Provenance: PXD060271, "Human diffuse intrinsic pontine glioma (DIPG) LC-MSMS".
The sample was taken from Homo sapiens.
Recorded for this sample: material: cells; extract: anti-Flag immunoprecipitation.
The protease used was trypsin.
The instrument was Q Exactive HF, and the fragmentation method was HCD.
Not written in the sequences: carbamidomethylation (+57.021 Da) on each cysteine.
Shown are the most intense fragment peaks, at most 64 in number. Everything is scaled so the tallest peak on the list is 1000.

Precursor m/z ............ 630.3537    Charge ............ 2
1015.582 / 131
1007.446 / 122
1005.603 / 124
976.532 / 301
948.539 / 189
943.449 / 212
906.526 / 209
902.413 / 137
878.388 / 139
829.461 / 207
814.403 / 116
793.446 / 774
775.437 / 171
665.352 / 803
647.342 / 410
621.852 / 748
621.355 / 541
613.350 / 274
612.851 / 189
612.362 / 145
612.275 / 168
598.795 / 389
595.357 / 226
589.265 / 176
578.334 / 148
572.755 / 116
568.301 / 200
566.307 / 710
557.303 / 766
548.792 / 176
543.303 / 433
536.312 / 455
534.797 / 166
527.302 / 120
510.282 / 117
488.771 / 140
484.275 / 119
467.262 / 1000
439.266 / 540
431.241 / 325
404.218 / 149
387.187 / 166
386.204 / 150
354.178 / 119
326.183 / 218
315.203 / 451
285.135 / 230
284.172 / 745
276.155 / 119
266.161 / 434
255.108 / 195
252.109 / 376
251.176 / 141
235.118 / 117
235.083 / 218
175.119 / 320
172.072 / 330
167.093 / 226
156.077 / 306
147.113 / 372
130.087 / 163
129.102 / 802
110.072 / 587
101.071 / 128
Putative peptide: KE[Dehydrated]NLTRLFEK, probability 80%
Neutral mass: 1258.693 Da
Ion assignments:
1015.582 / 131 (unassigned)
1007.446 / 122 (unassigned)
1005.603 / 124 (unassigned)
976.532 / 301 (unassigned)
948.539 / 189 (unassigned)
943.449 / 212 (unassigned)
906.526 / 209 (y7)
902.413 / 137 (unassigned)
878.388 / 139 (unassigned)
829.461 / 207 (unassigned)
814.403 / 116 (unassigned)
793.446 / 774 (y6)
775.437 / 171 (y6-H2O)
665.352 / 803 (unassigned)
647.342 / 410 (unassigned)
621.852 / 748 (parent-NH3++)
621.355 / 541 (parent-H2O++)
613.350 / 274 (unassigned)
612.851 / 189 (unassigned)
612.362 / 145 (unassigned)
612.275 / 168 (unassigned)
598.795 / 389 (unassigned)
595.357 / 226 (unassigned)
589.265 / 176 (unassigned)
578.334 / 148 (unassigned)
572.755 / 116 (unassigned)
568.301 / 200 (b5)
566.307 / 710 (y9++)
557.303 / 766 (b9++)
548.792 / 176 (b9-NH3++)
543.303 / 433 (unassigned)
536.312 / 455 (y4)
534.797 / 166 (unassigned)
527.302 / 120 (unassigned)
510.282 / 117 (unassigned)
488.771 / 140 (unassigned)
484.275 / 119 (b8-NH3++)
467.262 / 1000 (b4)
439.266 / 540 (a4)
431.241 / 325 (unassigned)
404.218 / 149 (unassigned)
387.187 / 166 (unassigned)
386.204 / 150 (unassigned)
354.178 / 119 (b3)
326.183 / 218 (a3)
315.203 / 451 (unassigned)
285.135 / 230 (unassigned)
284.172 / 745 (unassigned)
276.155 / 119 (y2)
266.161 / 434 (unassigned)
255.108 / 195 (unassigned)
252.109 / 376 (unassigned)
251.176 / 141 (unassigned)
235.118 / 117 (unassigned)
235.083 / 218 (unassigned)
175.119 / 320 (unassigned)
172.072 / 330 (unassigned)
167.093 / 226 (unassigned)
156.077 / 306 (unassigned)
147.113 / 372 (y1)
130.087 / 163 (y1-NH3)
129.102 / 802 (y1-H2O)
110.072 / 587 (unassigned)
101.071 / 128 (unassigned)